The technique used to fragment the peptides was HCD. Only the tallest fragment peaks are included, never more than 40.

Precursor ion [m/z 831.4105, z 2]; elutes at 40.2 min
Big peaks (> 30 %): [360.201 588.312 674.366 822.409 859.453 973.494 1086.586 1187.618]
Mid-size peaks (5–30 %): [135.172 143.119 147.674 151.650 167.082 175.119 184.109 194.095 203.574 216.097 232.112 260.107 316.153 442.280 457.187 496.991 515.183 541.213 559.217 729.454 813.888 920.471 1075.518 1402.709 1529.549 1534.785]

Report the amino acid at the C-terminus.
R = arginine.

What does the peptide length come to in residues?
15 residues.

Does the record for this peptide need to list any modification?
No, none to report.

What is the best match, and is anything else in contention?
QMSQTLNGQTMGPLR (confident)

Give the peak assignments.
{"y1": 175.119, "int SQ": 216.097, "a2": 232.112, "b2": 260.107, "y4": 442.280, "b4-H2O": 457.187, "b5-NH3": 559.217, "y6": 674.366, "precursor-H2O 2+": 822.409, "y8": 859.453, "y9": 973.494, "y10": 1086.586, "y11": 1187.618, "y13": 1402.709}

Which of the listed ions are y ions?
y1, y4, y6, y8, y9, y10, y11 and y13.

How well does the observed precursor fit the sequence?
That is an error of +2.4 ppm, since the calculated m/z is 831.4085.